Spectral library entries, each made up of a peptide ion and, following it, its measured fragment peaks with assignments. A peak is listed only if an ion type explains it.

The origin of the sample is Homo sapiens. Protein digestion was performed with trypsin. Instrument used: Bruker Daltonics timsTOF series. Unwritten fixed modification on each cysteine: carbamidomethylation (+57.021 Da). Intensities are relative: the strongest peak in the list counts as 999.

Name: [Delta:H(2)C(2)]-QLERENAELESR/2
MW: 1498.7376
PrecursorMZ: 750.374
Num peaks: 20
314.168 137 int(AEL)
374.168 131 y3-NH3
498.750 161 b8 2+
504.275 125 y4
543.757 280 y9-NH3 2+
552.280 302 y9 2+
553.306 332 b4
555.281 183 b9 2+
611.280 140 b10-NH3 2+
673.338 253 y11 2+
682.353 149 b5
741.370 500 parent-H2O 2+
741.869 999 parent-NH3 2+
818.397 527 y7
867.422 283 b7
947.454 125 y8
968.483 113 a8
996.474 399 b8
1092.533 125 b9-NH3
1238.595 323 b10
Reliability: 0.90